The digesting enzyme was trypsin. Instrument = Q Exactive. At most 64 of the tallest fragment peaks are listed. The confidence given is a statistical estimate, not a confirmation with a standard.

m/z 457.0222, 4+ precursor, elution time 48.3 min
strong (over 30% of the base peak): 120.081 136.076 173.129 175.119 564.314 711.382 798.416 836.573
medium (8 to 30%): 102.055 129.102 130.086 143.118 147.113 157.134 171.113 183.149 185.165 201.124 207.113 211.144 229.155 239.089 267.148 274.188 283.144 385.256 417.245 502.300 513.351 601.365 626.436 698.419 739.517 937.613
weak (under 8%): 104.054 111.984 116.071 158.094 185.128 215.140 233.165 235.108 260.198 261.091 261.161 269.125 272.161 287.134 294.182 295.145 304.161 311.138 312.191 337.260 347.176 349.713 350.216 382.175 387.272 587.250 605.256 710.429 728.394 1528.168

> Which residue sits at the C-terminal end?
Arginine [R].

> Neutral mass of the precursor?
From (m/z − 1.00728) × 4 we get 1824.060 Da.

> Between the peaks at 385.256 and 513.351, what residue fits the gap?
Gap: 128.095 | Match: lysine (K) | Residue mass: 128.095

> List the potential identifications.
KSMEELGITPIIKPIR
Confidence in the match: 99%
Lower-ranked matches: none

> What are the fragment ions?
175.12 (y1), 385.26 (y3), 513.35 (y4), 626.44 (y5), 739.52 (y6), 836.57 (y7), 937.61 (y8), 347.18 (b3), 605.26 (b5), 158.09 (y1-NH3), 587.25 (b5-H2O), 272.16 (int GIT), 294.18 (int ITP-H2O), 312.19 (int ITP), 102.06 (imm E), 104.05 (imm M)
Probably mixed in: ISFFIER (2+, m/z 456.25): 201.12 (b2), 304.16 (y2), 417.25 (y3), 564.31 (y4), 711.38 (y5), 798.42 (y6)